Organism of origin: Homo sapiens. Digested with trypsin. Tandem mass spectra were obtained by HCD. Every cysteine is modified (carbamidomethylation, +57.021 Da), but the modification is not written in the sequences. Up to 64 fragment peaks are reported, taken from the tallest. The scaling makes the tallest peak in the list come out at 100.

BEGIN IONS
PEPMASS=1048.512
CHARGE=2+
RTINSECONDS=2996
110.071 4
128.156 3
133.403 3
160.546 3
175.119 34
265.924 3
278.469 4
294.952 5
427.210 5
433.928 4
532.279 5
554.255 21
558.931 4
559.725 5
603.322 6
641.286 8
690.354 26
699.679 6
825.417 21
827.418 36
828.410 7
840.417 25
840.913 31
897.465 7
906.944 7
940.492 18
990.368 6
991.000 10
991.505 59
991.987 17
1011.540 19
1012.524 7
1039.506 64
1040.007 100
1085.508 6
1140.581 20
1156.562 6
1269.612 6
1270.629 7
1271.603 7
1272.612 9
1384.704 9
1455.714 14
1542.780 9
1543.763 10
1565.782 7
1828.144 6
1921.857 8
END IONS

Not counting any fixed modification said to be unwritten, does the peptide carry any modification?
No.

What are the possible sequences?
DTSLHSALMEAIHSAGGKDR
ID confidence: almost certain

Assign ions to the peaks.
imm H at 110.07; y1 at 175.12; y5 at 532.28; b5 at 554.26; y6 at 603.32; b6 at 641.29; y7 at 690.35; b8 at 825.42; y8 at 827.42; y16++ at 840.42; y16++ isotope at 840.91; y9 at 940.49; y19++ at 991.00; y10 at 1011.54; prec-H2O++ at 1039.51; prec-NH3++ at 1040.01; b10 at 1085.51; y11 at 1140.58; b12 at 1269.61; y12 at 1271.60; y12 isotope at 1272.61; y13 at 1384.70; y14 at 1455.71; y15 at 1542.78

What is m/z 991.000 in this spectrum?
At m/z 991.000: y19++, corresponding to the last 19 residues (TSLHSALMEAIHSAGGKDR), charge 2+.